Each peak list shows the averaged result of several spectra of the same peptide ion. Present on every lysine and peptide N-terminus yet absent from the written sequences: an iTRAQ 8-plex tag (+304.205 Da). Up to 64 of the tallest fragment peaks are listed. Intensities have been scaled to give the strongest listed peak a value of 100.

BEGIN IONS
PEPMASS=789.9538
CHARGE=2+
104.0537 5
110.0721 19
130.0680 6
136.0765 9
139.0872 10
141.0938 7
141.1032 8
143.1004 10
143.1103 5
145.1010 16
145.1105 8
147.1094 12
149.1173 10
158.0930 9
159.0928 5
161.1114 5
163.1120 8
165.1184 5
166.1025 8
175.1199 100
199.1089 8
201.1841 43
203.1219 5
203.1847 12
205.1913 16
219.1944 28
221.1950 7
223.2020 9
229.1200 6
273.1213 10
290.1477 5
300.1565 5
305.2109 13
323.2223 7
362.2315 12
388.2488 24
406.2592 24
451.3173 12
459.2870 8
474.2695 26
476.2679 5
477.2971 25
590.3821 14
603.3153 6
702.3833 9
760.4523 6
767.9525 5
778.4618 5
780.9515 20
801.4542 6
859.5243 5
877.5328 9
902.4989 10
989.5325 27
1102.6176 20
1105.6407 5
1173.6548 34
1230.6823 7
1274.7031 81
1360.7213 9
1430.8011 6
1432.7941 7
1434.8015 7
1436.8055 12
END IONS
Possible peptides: {"TALSTVVEAIDR": 0.99}
Organism: Escherichia coli
Assignments: y1 at 175.1199; y11 at 1173.6548; y9 at 989.5325; y4 at 474.2695; b2 at 477.2971; b1 at 406.2592; y10 at 1102.6176; parent-H2O^2 at 780.9515; b3 at 590.3821; tag ion at 305.2109; y2-NH3 at 273.1213; y8 at 902.4989; y6 at 702.3833; y1-NH3 at 158.0930; b6 at 877.5328; b2-H2O at 459.2870; y5 at 603.3153; y7 at 801.4542; VE internal at 229.1200; b5-H2O at 760.4523; b5 at 778.4618; y2 at 290.1477; b8 at 1105.6407; VEA internal at 300.1565; b6-H2O at 859.5243

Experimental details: The specimen is from Escherichia coli. Ions fragmented via HCD.